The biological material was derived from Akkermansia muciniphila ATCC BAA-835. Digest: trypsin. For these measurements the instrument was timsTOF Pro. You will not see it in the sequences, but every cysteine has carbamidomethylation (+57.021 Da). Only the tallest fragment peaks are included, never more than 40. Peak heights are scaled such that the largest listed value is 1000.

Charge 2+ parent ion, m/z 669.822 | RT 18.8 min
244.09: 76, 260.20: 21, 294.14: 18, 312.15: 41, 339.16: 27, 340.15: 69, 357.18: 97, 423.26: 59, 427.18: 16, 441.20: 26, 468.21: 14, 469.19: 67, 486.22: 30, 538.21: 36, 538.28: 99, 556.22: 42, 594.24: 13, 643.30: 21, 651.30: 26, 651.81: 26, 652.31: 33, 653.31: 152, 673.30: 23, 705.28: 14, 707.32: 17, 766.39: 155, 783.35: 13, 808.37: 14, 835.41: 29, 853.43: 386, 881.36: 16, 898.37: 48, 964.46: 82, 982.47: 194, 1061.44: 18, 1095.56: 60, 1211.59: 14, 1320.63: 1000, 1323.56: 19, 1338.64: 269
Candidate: QDLESLDDYLK
Chance of being right: 0.99
Elemental formula: C58H91N13O23 | Calculated monoisotopic mass: 1337.6351 Da | Explained intensity: 59% | From protein: Alpha amylase catalytic region (Amuc_1812, B2UN19) | Protein's organism: Akkermansia muciniphila | Observed mass: 1337.629 Da | Residues whose order the peaks leave open: Q1-D2, L10-K11
Fragment ions: b2 244.09, y2 260.20, b3-H2O 339.16, b3-NH3 340.15, b3 357.18, y3 423.26, b4-H2O 468.21, b4-NH3 469.19, b4 486.22, y4 538.28, b5-NH3 556.22, y5 653.31, y6 766.39, b7-H2O 783.35, y7-H2O 835.41, y7 853.43, b8-H2O 898.37, y8-H2O 964.46, y8 982.47, b9-H2O 1061.44, y9 1095.56, precursor 1338.64